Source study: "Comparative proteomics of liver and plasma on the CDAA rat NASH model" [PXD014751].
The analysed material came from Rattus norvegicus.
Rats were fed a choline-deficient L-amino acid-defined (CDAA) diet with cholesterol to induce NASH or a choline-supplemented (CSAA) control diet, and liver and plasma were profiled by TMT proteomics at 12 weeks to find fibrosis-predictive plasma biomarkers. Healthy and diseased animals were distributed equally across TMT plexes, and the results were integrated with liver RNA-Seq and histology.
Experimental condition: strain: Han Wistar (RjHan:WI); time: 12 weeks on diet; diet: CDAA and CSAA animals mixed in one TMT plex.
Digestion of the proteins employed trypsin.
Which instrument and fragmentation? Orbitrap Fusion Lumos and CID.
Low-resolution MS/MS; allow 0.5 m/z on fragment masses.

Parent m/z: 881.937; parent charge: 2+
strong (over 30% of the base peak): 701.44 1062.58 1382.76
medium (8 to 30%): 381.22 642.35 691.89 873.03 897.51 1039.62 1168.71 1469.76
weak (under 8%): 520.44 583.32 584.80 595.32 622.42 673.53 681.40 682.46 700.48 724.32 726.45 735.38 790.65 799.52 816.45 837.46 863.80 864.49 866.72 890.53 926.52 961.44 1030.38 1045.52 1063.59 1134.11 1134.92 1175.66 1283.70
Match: [+229.1629]-EDNIPQLEDVSQF
ID confidence: 99%
Other candidates: none close
Modifications: a TMT 6/10/11-plex tag on the N-terminus; Chemical formula: C74[13C]4H120N17[15N]O28; Theoretical neutral mass: 1761.8624 Da; Bond coverage: 8 of 12; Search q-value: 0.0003; Protein: Phenylalanine-4-hydroxylase (Pah, P04176); Species: Rattus norvegicus
Explained peaks: [(381.22, "y3"), (595.32, "y5"), (673.53, "a4"), (701.44, "b4"), (724.32, "y6"), (837.46, "y7"), (873.03, "prec-H2O(2+)"), (926.52, "b6"), (1039.62, "b7"), (1045.52, "y9-NH3"), (1062.58, "y9"), (1063.59, "y9+i"), (1168.71, "b8"), (1175.66, "y10"), (1283.70, "b9"), (1382.76, "b10"), (1469.76, "b11")]